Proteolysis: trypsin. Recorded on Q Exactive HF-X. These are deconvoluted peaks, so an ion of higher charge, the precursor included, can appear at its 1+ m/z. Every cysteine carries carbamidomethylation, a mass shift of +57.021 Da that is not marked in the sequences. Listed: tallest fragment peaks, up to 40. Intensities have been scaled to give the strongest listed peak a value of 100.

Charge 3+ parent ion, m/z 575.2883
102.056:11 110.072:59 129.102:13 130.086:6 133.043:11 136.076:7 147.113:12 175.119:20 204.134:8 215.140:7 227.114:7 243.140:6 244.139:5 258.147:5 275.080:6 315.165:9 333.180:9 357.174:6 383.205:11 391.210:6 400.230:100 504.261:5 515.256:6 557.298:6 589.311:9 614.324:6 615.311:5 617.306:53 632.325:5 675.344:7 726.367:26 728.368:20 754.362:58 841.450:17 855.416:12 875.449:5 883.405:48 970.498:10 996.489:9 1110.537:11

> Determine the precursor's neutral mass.
By the relation M = (m/z − 1.00728) × 3, M is 1722.843 Da.

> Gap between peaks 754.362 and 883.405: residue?
The interval measures 129.043 and matches glutamate (E), residue mass 129.043.

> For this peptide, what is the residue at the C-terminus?
The residue is arginine (R).

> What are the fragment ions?
175.119 = y1; 400.230 = y3; 515.256 = y4; 614.324 = y5; 728.368 = y6; 841.450 = y7; 970.498 = y8; 244.139 = b2; 391.210 = b3; 617.306 = b5; 754.362 = b6; 883.405 = b7; 996.489 = b8; 1110.537 = b9; 383.205 = y3-NH3; 227.114 = b2-NH3; 589.311 = a5; 726.367 = a6; 855.416 = a7; 357.174 = ELN internal; 102.056 = Imm-E; 110.072 = Imm-H

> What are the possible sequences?
SRFPEHELNVDPQR, probability 99%

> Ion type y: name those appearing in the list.
y1, y3, y4, y5, y6, y7 and y8.

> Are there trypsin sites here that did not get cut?
Total missed: 1 (after R2).

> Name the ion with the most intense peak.
The peak at m/z 400.230 is y3: the last 3 residues (PQR), charge 1+.